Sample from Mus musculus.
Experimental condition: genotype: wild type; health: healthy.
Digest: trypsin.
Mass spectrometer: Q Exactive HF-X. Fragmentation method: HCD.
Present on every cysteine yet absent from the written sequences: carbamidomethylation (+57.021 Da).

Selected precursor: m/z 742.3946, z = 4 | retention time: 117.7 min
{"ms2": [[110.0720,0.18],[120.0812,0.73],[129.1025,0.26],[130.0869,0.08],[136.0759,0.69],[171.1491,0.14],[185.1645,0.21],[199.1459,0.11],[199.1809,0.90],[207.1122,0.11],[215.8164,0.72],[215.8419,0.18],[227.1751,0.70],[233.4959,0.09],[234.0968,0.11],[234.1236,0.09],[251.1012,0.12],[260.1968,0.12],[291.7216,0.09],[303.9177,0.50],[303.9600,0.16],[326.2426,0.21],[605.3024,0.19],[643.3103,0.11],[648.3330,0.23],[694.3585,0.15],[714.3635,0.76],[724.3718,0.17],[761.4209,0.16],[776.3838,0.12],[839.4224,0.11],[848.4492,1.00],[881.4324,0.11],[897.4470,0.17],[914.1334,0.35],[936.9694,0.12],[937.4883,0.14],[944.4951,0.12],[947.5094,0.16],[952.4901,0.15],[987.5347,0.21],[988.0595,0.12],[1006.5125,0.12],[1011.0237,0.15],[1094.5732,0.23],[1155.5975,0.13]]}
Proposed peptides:
#1 ILVVADNNKDGKISFEEFVSLMQELK (90%)
Mods: none
Theoretical neutral mass: 2965.5471 Da
Precursor mass error: +0.8 ppm
Matched intensity: 43%
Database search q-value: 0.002
From protein: Plastin-1 (Pls1, Q3V0K9)
Neutral mass: 2965.549 Da
Peak annotations: 120.0812 -> imm(F), 129.1025 -> y1-H2O, 130.0869 -> y1-NH3, 199.1809 -> a2, 227.1751 -> b2, 260.1968 -> y2, 326.2426 -> b3, 648.3330 -> y5, 761.4209 -> y6, 848.4492 -> y7, 914.1334 -> y24 3+, 947.5094 -> y8, 1094.5732 -> y9